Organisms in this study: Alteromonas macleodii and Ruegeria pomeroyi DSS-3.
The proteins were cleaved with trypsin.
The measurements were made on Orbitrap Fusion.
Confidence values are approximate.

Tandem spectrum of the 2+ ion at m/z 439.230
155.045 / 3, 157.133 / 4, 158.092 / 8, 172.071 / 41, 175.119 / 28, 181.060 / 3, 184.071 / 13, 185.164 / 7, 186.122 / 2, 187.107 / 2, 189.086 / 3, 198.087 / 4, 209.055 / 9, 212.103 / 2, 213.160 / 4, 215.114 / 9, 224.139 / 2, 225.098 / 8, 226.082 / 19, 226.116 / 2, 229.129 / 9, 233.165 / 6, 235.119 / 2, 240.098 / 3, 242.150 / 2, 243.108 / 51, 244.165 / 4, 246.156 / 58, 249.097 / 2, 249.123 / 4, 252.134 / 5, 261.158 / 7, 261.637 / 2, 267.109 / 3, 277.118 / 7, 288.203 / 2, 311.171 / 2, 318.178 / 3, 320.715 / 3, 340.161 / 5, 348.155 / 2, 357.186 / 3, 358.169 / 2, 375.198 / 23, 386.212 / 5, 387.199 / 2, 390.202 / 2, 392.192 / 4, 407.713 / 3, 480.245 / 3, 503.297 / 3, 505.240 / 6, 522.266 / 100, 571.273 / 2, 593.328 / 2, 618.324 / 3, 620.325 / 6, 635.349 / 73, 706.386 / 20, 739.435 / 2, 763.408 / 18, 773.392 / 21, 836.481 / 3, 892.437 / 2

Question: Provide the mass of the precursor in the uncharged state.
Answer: Taking the proton mass 1.00728 off the m/z and then multiplying by 2 gives 876.445 Da.

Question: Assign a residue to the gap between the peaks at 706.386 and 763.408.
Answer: Peak-to-peak difference 57.022; matches glycine (G), residue mass 57.021.

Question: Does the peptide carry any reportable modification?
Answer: No reportable modification.

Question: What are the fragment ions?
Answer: 175.119 y1+ | 246.156 y2+ | 375.198 y3+ | 522.266 y4+ | 261.637 y4++ | 635.349 y5+ | 318.178 y5++ | 706.386 y6+ | 763.408 y7+ | 172.071 b2+ | 243.108 b3+ | 158.092 y1-NH3+ | 229.129 y2-NH3+ | 357.186 y3-H2O+ | 358.169 y3-NH3+ | 505.240 y4-NH3+ | 618.324 y5-NH3+ | 155.045 b2-NH3+ | 225.098 b3-H2O+ | 226.082 b3-NH3+ | 215.114 a3+ | 233.165 internal IF-CO | 242.150 internal GAI | 249.123 internal FE-CO | 261.158 internal IF | 277.118 internal FE | 348.155 internal FEA | 390.202 internal IFE

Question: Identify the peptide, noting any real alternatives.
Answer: NGAIFEAR
How sure: 0.99
Next best: none

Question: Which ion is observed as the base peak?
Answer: m/z 522.266 is identified as y4+, representing the last 4 residues (FEAR), charge 1+.